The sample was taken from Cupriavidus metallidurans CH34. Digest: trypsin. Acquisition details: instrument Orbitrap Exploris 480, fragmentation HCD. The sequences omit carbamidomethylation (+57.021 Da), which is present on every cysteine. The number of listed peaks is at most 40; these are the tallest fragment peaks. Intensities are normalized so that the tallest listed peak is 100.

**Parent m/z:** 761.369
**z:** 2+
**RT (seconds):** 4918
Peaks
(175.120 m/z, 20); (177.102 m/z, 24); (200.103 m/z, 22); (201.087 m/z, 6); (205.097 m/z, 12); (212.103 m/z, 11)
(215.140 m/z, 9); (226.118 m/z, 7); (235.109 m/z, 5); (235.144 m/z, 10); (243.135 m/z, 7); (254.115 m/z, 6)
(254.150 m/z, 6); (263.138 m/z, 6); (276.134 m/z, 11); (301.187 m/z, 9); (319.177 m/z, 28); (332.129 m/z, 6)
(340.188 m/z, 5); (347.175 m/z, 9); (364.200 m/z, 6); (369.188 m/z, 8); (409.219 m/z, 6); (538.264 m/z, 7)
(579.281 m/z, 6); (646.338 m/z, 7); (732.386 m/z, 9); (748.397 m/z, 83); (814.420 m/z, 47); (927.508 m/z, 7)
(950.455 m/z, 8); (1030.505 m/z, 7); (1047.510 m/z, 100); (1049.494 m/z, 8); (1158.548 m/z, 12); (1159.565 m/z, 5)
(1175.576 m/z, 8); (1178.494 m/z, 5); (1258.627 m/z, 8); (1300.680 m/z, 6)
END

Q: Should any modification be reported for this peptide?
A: No, there is none to report.

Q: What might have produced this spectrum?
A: AAGFQPSDPIEFSR (0.99)

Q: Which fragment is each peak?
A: 175.120: y1+, 177.102: GF-CO internal, 200.103: b3+, 205.097: GF internal, 215.140: IE-CO internal, 226.118: QP internal, 235.109: FS internal, 243.135: IE internal, 276.134: FQ internal, 319.177: a4+, 340.188: PIE internal, 347.175: b4+, 409.219: y3+, 538.264: y4+, 579.281: y10-H2O++, 748.397: y6+, 950.455: y8+, 1047.510: y9+, 1158.548: y10-NH3+, 1175.576: y10+

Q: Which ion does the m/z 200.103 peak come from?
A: At m/z 200.103: b3+, corresponding to the first 3 residues (AAG), charge 1+.

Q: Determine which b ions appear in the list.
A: b3 and b4.

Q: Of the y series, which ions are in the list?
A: y1, y3, y4, y6, y8, y9 and y10.